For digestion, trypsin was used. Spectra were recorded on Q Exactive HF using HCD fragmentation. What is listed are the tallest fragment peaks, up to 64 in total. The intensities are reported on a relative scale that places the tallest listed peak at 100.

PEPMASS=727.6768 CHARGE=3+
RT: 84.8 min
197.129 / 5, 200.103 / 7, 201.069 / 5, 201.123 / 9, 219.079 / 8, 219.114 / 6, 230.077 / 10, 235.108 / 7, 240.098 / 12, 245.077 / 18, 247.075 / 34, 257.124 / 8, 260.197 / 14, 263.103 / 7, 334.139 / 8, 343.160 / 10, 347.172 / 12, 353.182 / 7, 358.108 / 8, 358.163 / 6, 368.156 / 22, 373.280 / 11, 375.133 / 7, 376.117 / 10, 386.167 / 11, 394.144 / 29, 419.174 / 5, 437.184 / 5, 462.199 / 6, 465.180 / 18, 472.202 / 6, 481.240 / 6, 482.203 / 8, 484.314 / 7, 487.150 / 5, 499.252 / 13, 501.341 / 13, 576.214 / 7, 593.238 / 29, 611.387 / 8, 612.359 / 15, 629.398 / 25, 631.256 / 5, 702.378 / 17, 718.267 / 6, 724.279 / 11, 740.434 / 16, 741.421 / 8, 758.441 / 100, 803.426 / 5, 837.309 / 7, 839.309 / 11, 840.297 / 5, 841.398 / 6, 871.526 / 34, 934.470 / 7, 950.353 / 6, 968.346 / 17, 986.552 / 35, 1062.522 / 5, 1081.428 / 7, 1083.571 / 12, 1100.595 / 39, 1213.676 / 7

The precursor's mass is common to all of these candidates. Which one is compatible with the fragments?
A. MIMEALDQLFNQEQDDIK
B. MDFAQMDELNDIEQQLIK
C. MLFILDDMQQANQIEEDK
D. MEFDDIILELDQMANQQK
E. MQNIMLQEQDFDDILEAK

B

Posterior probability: 99%
Ion assignments:
- y2 +IK, 260.197
- y3 +L, 373.280
- y4 +Q, 501.341
- y5 +Q, 629.398
- y6 +E, 758.441
- y7 +I, 871.526
- y8 +D, 986.552
- y9 +N, 1100.595
- y10 +L, 1213.676
- b2 +MD, 247.075
- b3 +F, 394.144
- b4 +A, 465.180
- b5 +Q, 593.238
- b6 +M, 724.279
- b7 +D, 839.309
- b8 +E, 968.346
- b9 +L, 1081.428
- y4-NH3, 484.314
- y6-H2O, 740.434
- y6-NH3, 741.421
- y9-NH3, 1083.571
- b5-NH3, 576.214
- a2, 219.079
- a4, 437.184
- int(AQ), 200.103
- int(FA), 219.114
- int(ND), 230.077
- int(DF-CO), 235.108
- int(DE), 245.077
- int(QQ), 257.124
- int(DF), 263.103
- int(DFA), 334.139
- int(LND), 343.160
- int(FAQ), 347.172
- int(MDE-H2O), 358.108
- int(DEL), 358.163
- int(EQQ-H2O), 368.156
- int(QMD), 375.133
- int(MDE), 376.117
- int(EQQ), 386.167
- int(DFAQ), 462.199
- int(DELN), 472.202
- int(IEQQ), 499.252